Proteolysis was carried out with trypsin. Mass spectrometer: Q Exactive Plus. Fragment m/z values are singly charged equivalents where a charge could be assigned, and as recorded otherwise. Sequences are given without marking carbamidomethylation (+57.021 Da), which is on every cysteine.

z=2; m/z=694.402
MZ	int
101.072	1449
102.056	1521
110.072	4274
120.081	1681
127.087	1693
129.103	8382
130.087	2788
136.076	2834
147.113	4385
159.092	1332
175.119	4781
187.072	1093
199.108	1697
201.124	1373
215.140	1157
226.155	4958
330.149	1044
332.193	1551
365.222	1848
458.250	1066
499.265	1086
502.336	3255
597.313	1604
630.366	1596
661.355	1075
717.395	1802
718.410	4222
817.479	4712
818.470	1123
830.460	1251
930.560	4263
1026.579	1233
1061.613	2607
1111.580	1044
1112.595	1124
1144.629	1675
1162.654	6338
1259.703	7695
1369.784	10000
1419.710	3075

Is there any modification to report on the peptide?
No modification to report.

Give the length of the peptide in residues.
Residue count: 12.

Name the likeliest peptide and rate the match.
{"KPTMLVTDLTLR": "99%"}

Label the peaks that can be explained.
175.119 [y1]; 502.336 [y4]; 718.410 [y6]; 817.479 [y7]; 930.560 [y8]; 1061.613 [y9]; 1162.654 [y10]; 1259.703 [y11]; 226.155 [b2]; 458.250 [b4]; 1144.629 [y10-H2O]; 199.108 [internal-PT]; 201.124 [internal-VT]; 215.140 [internal-LT]; 330.149 [internal-PTM]

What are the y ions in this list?
y1, y4, y6, y7, y8, y9, y10 and y11.

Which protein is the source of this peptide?
Catalase-peroxidase (katG, A0AAW6S0H9), residues 370 to 381; it is shared, with other genes numbering 1.

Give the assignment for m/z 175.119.
The signal at m/z 175.119 is annotated y1: the last residue (R), charge 1+.